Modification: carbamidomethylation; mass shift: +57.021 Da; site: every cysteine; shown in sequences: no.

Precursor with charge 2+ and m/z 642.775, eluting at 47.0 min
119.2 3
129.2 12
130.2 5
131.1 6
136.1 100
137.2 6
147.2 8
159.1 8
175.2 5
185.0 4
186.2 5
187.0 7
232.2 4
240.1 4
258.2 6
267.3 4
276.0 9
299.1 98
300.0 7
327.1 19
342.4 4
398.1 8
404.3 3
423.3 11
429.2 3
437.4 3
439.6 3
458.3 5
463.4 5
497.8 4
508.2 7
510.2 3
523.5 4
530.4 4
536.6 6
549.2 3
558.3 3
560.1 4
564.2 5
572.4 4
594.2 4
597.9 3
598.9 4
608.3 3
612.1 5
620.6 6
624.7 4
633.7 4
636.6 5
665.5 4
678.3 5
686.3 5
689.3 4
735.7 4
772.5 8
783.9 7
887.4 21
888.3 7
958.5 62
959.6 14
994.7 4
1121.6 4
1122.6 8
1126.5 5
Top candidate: YYADEGYFEK [0.99]
PTMs: none
Bonds covered: 7 of 9
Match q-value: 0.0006
Measured neutral mass: 1283.535 Da
Residues the ladder does not order: E5-Y7
Assigned peaks: [(147.2, "y1+ +K"), (276.0, "y2+ +E"), (423.3, "y3+ +F"), (772.5, "y6+ +EGY"), (887.4, "y7+ +D"), (958.5, "y8+ +A"), (1121.6, "y9+ +Y"), (327.1, "b2+ +YY"), (398.1, "b3+ +A"), (129.2, "y1-H2O+"), (258.2, "y2-H2O+"), (299.1, "a2+"), (888.3, "y7+ isotope"), (959.6, "y8+ isotope")]

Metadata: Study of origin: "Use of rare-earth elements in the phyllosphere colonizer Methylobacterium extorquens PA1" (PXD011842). Biological source: Methylorubrum extorquens PA1. Experimental condition: strain: PA1; material: bacterial cells; setting: in planta (Arabidopsis thaliana phyllosphere). Proteolysis was carried out with trypsin. The instrument in this experiment was Orbitrap Fusion; ions were fragmented by HCD. The fragment scans are low resolution (about ±0.5 m/z).